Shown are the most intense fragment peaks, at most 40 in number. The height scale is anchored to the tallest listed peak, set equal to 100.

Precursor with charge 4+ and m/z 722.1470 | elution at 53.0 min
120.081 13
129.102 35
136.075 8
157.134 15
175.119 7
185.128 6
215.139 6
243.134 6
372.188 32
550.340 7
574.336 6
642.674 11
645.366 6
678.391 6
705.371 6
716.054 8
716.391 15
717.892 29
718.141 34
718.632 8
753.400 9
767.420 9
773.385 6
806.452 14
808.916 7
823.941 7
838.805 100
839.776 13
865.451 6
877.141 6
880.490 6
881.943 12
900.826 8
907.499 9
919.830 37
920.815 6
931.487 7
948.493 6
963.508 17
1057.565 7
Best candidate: KGADPESVGRLLEEAYAAAPFVRLLGR (confidence 0.90)
Molecular formula: C129H209N37O38 | Backbone bonds with an ion: 8 of 26 | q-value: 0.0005 | Organism: Akkermansia muciniphila | Order not shown by the fragments: E6-E13, E14-A17, A18-G26
Labelled peaks:
120.081 → b3-H2O^2+
136.075 → immonium Y
175.119 → y1
215.139 → LE-CO internal
243.134 → LE internal
372.188 → b4
550.340 → y10^2+
717.892 → precursor-NH3^4+
718.141 → precursor-NH3^4+ 13C
767.420 → y14^2+
806.452 → y22^3+
838.805 → y23^3+
877.141 → y24^3+
900.826 → y25^3+
919.830 → y26^3+

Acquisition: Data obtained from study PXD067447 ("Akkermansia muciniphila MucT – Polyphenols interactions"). The sample originates from Akkermansia muciniphila ATCC BAA-835. Conditions of this sample: strain: MucT (ATCC BAA-835); material: cells; medium: basal medium; treatment: vehicle control; time: 12 h. The proteins underwent trypsin digestion. Spectra were recorded on Orbitrap Exploris 480 using HCD fragmentation.